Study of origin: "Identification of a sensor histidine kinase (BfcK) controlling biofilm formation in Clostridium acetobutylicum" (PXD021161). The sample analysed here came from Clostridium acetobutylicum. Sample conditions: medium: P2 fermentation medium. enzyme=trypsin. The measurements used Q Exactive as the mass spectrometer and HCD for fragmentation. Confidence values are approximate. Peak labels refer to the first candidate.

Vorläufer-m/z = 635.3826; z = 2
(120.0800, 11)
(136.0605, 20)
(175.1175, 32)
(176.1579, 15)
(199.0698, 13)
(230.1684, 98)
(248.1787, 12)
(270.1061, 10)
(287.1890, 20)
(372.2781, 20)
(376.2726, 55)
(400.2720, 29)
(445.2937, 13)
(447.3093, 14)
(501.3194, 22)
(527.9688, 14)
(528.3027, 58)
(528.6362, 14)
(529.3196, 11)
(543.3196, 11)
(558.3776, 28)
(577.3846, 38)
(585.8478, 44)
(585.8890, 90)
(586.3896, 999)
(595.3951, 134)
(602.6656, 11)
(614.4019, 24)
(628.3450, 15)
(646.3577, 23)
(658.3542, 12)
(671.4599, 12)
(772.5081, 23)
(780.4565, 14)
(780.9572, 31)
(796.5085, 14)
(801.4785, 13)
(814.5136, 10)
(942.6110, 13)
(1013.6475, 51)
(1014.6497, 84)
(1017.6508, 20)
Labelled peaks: 376.2726 is y1; 287.1890 is b1; 400.2720 is b2; 501.3194 is b3; 614.4019 is b4; 445.2937 is y2-H3PO4; 558.3776 is y3-H3PO4; 671.4599 is y4-H3PO4; 772.5081 is y5-H3PO4; 796.5085 is b6-H3PO4; 372.2781 is a2; 586.3896 is precursor-H3PO4++; 230.1684 is tag ion
Rank 1: [TMT6plex]-GITILS[Phospho]K[TMT6plex] (very high)
Modifications: a TMT 6/10/11-plex tag on the N-terminus, phosphorylation on S6 and a TMT 6/10/11-plex tag on K7
Formula: C49[13C]8H103N10[15N]2O17P
Precursor mass error: -0.3 ppm
Bond coverage: 5 of 6
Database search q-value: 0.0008
Protein: Large ribosomal subunit assembly factor BipA (bipA, Q97IF7)
Protein positions: 57-63
Species: Clostridium acetobutylicum
Observed mass: 1268.751 Da